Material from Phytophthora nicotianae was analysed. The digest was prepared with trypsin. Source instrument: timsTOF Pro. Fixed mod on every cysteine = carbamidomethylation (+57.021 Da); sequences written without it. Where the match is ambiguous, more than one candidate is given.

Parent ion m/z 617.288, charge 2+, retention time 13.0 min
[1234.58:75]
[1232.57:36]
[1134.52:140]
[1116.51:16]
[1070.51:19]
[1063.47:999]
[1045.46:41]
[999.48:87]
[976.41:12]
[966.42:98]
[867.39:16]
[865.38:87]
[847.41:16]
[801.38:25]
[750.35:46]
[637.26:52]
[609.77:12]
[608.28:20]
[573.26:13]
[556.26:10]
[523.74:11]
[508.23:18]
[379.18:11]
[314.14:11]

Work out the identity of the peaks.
{"y(3) +GM[Oxidation]R": 379.18, "y(4) +E": 508.23, "y(5) +E": 637.26, "y(6) +I": 750.35, "y(7) +D": 865.38, "y(8) +T": 966.42, "y(9) +P": 1063.47, "y(10) +A": 1134.52, "y(7)-CH4SO": 801.38, "y(9)-CH4SO": 999.48, "y(9)-H2O": 1045.46, "y(9)-NH3 2+": 523.74, "y(10)-CH4SO": 1070.51, "y(10)-H2O": 1116.51, "p-H2O 2+": 608.28, "PTD internal": 314.14, "PTDIE internal": 556.26}

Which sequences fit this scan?
VAPTDIEEGM[Oxidation]R - 90%

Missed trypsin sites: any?
The peptide contains none.

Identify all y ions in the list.
y3, y4, y5, y6, y7, y8, y9 and y10.

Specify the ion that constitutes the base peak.
The peak at m/z 1063.47 is assigned to y(9), which represents the last 9 residues (PTDIEEGMR), charge 1+.